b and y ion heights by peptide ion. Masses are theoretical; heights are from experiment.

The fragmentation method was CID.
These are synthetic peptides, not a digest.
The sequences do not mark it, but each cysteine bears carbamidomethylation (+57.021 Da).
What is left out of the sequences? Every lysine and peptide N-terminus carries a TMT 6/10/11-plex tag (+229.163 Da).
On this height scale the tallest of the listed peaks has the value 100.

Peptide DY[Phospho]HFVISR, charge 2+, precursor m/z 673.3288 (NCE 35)
mz[971.423] = 100 "b5"
mz[486.215] = 69 "b5²⁺"
mz[436.681] = 63 "b4²⁺"
mz[375.235] = 62 "y3"
mz[1084.507] = 55 "b6"
mz[872.354] = 50 "b4"
mz[1001.460] = 49 "y7"
mz[345.197] = 40 "b1"
mz[725.286] = 33 "b3"
mz[474.303] = 30 "y4"
mz[262.151] = 26 "y2"
mz[621.372] = 25 "y5"
mz[542.757] = 15 "b6²⁺"
mz[758.431] = 15 "y6"
mz[588.227] = 14 "b2"
mz[1171.539] = 13 "b7"
mz[586.273] = 11 "b7²⁺"
mz[501.234] = 9 "y7²⁺"

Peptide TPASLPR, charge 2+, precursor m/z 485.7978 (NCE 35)
mz[640.378] = 100 "y6"
mz[699.424] = 50 "b5"
mz[331.218] = 46 "b1"
mz[586.340] = 21 "b4"
mz[175.119] = 10 "y1"
mz[272.172] = 8 "y2"
mz[796.477] = 6 "b6"
mz[385.256] = 3 "y3"
mz[499.308] = 3 "b3"
mz[543.325] = 3 "y5"
mz[320.692] = 2 "y6²⁺"

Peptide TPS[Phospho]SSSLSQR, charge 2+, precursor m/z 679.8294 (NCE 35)
mz[764.390] = 100 "y7"
mz[331.218] = 95 "b1"
mz[931.388] = 60 "y8"
mz[1028.441] = 40 "y9"
mz[590.326] = 29 "y5"
mz[303.178] = 27 "y2"
mz[390.210] = 20 "y3"
mz[1184.540] = 13 "b9"
mz[503.294] = 12 "y4"
mz[595.269] = 12 "b3"
mz[514.724] = 11 "y9²⁺"
mz[1056.481] = 9 "b8"
mz[428.271] = 6 "b2"
mz[969.449] = 6 "b7"
mz[769.333] = 5 "b5"
mz[466.198] = 3 "y8²⁺"
mz[856.365] = 2 "b6"
mz[339.182] = 1 "y6²⁺"
mz[382.698] = 1 "y7²⁺"

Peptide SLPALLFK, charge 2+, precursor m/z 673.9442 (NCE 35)
mz[917.602] = 100 "y6"
mz[430.286] = 36 "b2"
mz[317.202] = 25 "b1"
mz[523.344] = 22 "y2"
mz[636.428] = 19 "y3"
mz[824.544] = 16 "b6"
mz[711.460] = 15 "b5"
mz[376.276] = 11 "y1"
mz[1030.686] = 11 "y7"
mz[598.376] = 10 "b4"
mz[749.512] = 10 "y4"
mz[971.613] = 8 "b7"
mz[820.549] = 6 "y5"
mz[515.847] = 2 "y7²⁺"

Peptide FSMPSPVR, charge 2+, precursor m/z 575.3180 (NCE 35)
mz[779.396] = 100 "b5"
mz[975.517] = 80 "b7"
mz[773.397] = 75 "y7"
mz[595.311] = 70 "b3"
mz[555.325] = 62 "y5"
mz[464.271] = 37 "b2"
mz[377.239] = 36 "b1"
mz[175.119] = 22 "y1"
mz[686.365] = 22 "y6"
mz[371.240] = 9 "y3"
mz[692.364] = 4 "b4"
mz[229.640] = 3 "y4²⁺"
mz[458.272] = 3 "y4"
mz[876.449] = 2 "b6"

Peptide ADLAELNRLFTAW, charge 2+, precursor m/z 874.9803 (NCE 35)
mz[416.234] = 100 "b2"
mz[729.398] = 91 "b5"
mz[1333.726] = 90 "y11"
mz[772.935] = 89 "b12²⁺"
mz[1020.562] = 68 "y8"
mz[737.417] = 62 "b11²⁺"
mz[686.893] = 46 "b10²⁺"
mz[600.355] = 38 "b4"
mz[842.482] = 38 "b6"
mz[1220.642] = 34 "y10"
mz[529.318] = 25 "b3"
mz[556.817] = 22 "b8²⁺"
mz[1448.753] = 20 "y12"
mz[1149.605] = 19 "y9"
mz[613.359] = 18 "b9²⁺"
mz[907.478] = 17 "y7"
mz[956.525] = 16 "b7"
mz[793.436] = 12 "y6"
mz[301.207] = 11 "b1"
mz[1372.779] = 9 "b10"
mz[1225.710] = 7 "b9"
mz[1112.626] = 6 "b8"
mz[724.880] = 3 "y12²⁺"
mz[1544.863] = 3 "b12"
mz[524.250] = 2 "y4"
mz[610.825] = 2 "y10²⁺"
mz[637.334] = 2 "y5"
mz[1473.826] = 2 "b11"
mz[276.134] = 1 "y2"
mz[575.306] = 1 "y9²⁺"

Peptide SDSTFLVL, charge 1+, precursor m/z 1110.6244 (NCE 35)
mz[979.530] = 100 "b7"
mz[880.461] = 72 "b6"
mz[767.377] = 28 "b5"
mz[620.309] = 8 "b4"
mz[432.229] = 6 "b2"
mz[519.261] = 6 "b3"
mz[592.370] = 1 "y5"

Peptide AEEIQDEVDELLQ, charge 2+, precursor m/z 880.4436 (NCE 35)
mz[672.377] = 100 "b4"
mz[1143.573] = 100 "b8"
mz[800.435] = 69 "b5"
mz[1500.727] = 69 "b11"
mz[559.292] = 46 "b3"
mz[1044.505] = 46 "b7"
mz[1387.643] = 38 "b10"
mz[1613.811] = 31 "b12"
mz[260.160] = 23 "y2"
mz[617.314] = 23 "y5"
mz[716.383] = 23 "y6"
mz[845.425] = 23 "y7"
mz[915.462] = 15 "b6"
mz[373.245] = 8 "y3"
mz[960.452] = 8 "y8"
mz[1088.511] = 8 "y9"
mz[1258.600] = 8 "b9"

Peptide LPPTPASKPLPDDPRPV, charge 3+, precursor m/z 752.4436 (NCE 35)
mz[894.519] = 100 "b13²⁺"
mz[468.293] = 63 "y4"
mz[837.006] = 8 "b12²⁺"
mz[957.038] = 7 "y16²⁺"
mz[343.254] = 5 "b1"
mz[625.897] = 3 "b8²⁺"
mz[730.966] = 2 "b10²⁺"
mz[638.407] = 1 "b4"

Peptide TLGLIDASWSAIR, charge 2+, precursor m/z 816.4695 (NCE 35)
mz[790.421] = 100 "y7"
mz[842.518] = 74 "b6"
mz[1188.637] = 30 "y11"
mz[614.407] = 28 "b4"
mz[501.323] = 22 "b3"
mz[905.448] = 21 "y8"
mz[1018.532] = 21 "y9"
mz[1301.721] = 21 "y12"
mz[727.492] = 18 "b5"
mz[331.218] = 14 "b1"
mz[444.302] = 11 "b2"
mz[1000.588] = 11 "b8"
mz[913.556] = 9 "b7"
mz[1457.820] = 9 "b12"
mz[632.352] = 8 "y5"
mz[719.383] = 7 "y6"
mz[1131.616] = 7 "y10"
mz[1273.699] = 5 "b10"
mz[1344.736] = 5 "b11"
mz[446.272] = 3 "y4"
mz[359.240] = 2 "y3"
mz[1186.667] = 2 "b9"
mz[288.203] = 1 "y2"